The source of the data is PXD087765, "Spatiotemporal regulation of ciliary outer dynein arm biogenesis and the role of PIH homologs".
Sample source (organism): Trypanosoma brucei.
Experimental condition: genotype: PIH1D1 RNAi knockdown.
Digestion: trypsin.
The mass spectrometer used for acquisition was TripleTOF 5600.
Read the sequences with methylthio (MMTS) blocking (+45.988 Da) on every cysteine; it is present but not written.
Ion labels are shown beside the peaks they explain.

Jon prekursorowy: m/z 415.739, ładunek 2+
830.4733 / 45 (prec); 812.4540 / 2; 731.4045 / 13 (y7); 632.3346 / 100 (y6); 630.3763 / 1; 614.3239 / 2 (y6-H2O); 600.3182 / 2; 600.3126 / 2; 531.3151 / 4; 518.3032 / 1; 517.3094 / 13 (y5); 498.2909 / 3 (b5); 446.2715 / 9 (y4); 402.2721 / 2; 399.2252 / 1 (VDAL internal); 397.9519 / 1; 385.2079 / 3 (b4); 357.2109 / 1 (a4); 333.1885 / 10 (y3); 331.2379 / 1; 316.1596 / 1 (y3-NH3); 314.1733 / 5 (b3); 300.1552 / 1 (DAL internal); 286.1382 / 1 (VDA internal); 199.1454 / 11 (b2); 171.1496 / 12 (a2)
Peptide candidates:
1. VVDALGTR 0.99
Modifications: none
Elemental formula: C35H63N11O12
From protein: Calcineurin-like phosphoesterase domain-containing protein (TB927.1.1050, Q4GZB3)
Residues: 681-688
Organism: Trypanosoma brucei